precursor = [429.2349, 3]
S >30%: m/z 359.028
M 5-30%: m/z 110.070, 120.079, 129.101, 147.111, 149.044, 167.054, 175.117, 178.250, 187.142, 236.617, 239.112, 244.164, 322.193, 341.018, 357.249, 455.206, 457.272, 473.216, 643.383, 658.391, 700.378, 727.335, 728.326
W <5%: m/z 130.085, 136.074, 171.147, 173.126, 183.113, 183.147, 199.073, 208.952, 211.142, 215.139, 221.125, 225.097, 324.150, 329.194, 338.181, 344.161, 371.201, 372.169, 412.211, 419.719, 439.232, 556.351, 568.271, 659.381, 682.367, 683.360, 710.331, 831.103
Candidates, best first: {"HTFSIGSQALPK": "very high, 99%"}
Monoisotopic mass: 1284.6826 Da | Intensity explained: 34% | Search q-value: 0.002 | Precursor neutral mass: 1284.683 Da
Matched peaks: y2 244.164; y6 643.383; b4 473.216; y3 357.249; b4-18 455.206; y1-18 129.101; y1 147.111; y6^2+ 322.193; b2 239.112; imm. F 120.079; imm. H 110.070; y1-17 130.085; y7-17 683.360; y5 556.351

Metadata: Digestion protease: trypsin. Peptide fragmentation: HCD.